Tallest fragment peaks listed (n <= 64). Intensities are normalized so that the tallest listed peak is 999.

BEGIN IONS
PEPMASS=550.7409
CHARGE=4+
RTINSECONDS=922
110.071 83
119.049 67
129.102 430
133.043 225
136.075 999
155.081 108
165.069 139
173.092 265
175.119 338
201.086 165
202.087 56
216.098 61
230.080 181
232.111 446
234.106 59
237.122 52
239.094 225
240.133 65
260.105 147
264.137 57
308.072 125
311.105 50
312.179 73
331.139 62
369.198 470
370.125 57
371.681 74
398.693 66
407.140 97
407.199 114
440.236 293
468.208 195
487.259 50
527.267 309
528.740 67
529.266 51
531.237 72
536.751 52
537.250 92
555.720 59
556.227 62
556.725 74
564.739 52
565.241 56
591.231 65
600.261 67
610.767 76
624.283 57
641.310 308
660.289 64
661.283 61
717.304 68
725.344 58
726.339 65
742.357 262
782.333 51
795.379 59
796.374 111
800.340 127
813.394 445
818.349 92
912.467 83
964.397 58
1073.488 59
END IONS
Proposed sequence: AEKSDEGTYM(ox)C(cam)VATNSAGHR
Confidence: 0.99
Modified residues: oxidation on M10 and carbamidomethylation on C11; Monoisotopic mass: 2198.9321 Da; Error: +1.1 ppm; Share of listed intensity explained: 70%; Backbone bonds with an ion: 14 of 19; From protein: Roundabout homolog 4 (ROBO4, Q8WZ75); Position in protein: 197-216; Taxon: Homo sapiens; Measured neutral mass: 2198.934 Da; Order not shown by the fragments: A1-E2, K3-D5, E6-G7, Y9-M10
Fragment annotation:
- y(1), 175.119
- y(2), 312.179
- y(3), 369.198
- y(4), 440.236
- y(5), 527.267
- y(5)++, 264.137
- y(6), 641.310
- y(7), 742.357
- y(7)++, 371.681
- y(8), 813.394
- y(8)++, 407.199
- y(9), 912.467
- y(10)++, 536.751
- b(2), 201.086
- b(5), 531.237
- b(7), 717.304
- b(8), 818.349
- y(6)-NH3, 624.283
- y(8)-H2O, 795.379
- y(8)-NH3, 796.374
- b(8)-H2O, 800.340
- b(10)-H2O++, 555.720
- a(2), 173.092
- int(TN), 216.098
- int(C(cam)V-CO), 232.111
- int(C(cam)V), 260.105
- int(M(ox)C(cam)), 308.072
- int(YM(ox)), 311.105
- int(M(ox)C(cam)V), 407.140
- Imm-H, 110.071
- Imm-C(cam), 133.043
- Imm-Y, 136.075
- b(2) M+1, 202.087
- b(10)-H2O++ M+1, 556.227
- b(10)-H2O++ M+2, 556.725

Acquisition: Organism(s): Homo sapiens. Conditions of this sample: material: urine; clinical group: healthy; extract: protein fraction (ultrafiltration retentate, digested); fraction: fraction 7-9; method: LC-MS/MS, Q Exactive. Fragmented using HCD.